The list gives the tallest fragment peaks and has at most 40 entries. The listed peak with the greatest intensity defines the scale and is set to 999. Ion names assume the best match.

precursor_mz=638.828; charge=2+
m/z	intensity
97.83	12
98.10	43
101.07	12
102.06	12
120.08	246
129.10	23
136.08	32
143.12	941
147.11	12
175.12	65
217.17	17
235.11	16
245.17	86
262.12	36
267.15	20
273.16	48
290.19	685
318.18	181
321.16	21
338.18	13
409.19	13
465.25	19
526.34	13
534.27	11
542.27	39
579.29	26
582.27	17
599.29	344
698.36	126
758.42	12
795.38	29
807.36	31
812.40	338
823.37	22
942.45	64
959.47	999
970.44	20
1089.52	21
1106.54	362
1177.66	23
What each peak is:
- 175.12: y1+
- 338.18: y2+
- 542.27: y4+
- 599.29: y5+
- 698.36: y6+
- 812.40: y7+
- 959.47: y8+
- 1106.54: y9+
- 318.18: b2+
- 465.25: b3+
- 579.29: b4+
- 321.16: y2-NH3+
- 582.27: y5-NH3+
- 795.38: y7-NH3+
- 942.45: y8-NH3+
- 1089.52: y9-NH3+
- 143.12: a1+
- 290.19: a2+
- 262.12: internal-FN
- 409.19: internal-FFN
- 120.08: imm. F
- 136.08: imm. Y
Call: [Carbamidomethyl]-LFFNVGGFYR
Probability correct: 85%
Chemical formula: C63H85N15O14; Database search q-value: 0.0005; Neutral mass: 1275.641 Da; Order not shown by the fragments: G7-F8

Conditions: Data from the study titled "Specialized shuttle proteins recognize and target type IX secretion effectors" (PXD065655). This sample is of Flavobacterium johnsoniae origin. The sample: strain: CJ1827 (streptomycin-resistant derivative of ATCC 17061); material: cell lysate; medium: Casitone Yeast Extract (CYE); extract: anti-GFP co-immunoprecipitation after DSSO cross-linking. Digestion enzyme: trypsin. Analysis was carried out on Q Exactive Plus. Multiply charged fragments may be listed at their singly charged m/z, since the data were charge-deconvoluted.